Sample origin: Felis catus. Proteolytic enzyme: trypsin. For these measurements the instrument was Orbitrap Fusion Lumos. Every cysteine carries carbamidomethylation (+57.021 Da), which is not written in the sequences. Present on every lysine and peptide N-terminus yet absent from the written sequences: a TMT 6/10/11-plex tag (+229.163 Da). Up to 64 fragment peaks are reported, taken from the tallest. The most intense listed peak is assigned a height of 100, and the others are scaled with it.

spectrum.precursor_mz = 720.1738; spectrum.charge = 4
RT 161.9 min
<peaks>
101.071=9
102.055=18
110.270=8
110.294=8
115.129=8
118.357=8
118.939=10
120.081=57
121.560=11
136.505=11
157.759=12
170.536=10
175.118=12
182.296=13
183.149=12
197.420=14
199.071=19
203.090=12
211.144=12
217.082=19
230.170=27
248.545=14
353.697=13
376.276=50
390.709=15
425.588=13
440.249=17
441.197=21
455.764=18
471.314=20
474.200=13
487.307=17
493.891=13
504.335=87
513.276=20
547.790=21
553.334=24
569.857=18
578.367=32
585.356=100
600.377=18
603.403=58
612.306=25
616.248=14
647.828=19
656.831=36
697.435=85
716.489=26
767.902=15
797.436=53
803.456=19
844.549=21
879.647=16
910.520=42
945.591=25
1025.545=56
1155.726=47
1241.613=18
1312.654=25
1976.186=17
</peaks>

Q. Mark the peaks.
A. y1 at 376.276, y2 at 504.335, y3 at 603.403, y4 at 716.489, y5 at 844.549, y6 at 945.591, y8 at 1155.726, y8++ at 578.367, b2 at 471.314, b3 at 585.356, b5 at 797.436, b6 at 910.520, b7 at 1025.545, b9 at 1241.613, b10 at 1312.654, y2-NH3 at 487.307, y8-NH3++ at 569.857, int(LP-CO) at 183.149, int(SE-H2O) at 199.071, int(LP) at 211.144, int(SE) at 217.082, int(PLTQ) at 440.249, int(PDLD) at 441.197, int(PLTQL) at 553.334, Q immonium at 101.071, E immonium at 102.055, intact tag at 230.170

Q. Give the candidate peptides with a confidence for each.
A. {"LQNPDLDSEALLALPLTQLVQK": "99%"}

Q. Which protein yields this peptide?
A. fatty acid amide hydrolase (FAAH, A0ABI8A8D0), residues 149 to 170.

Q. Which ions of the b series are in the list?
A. b2, b3, b5, b6, b7, b9 and b10.

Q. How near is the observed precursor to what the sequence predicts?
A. The calculated m/z equals 720.1730; accordingly, the error equals +1.1 ppm.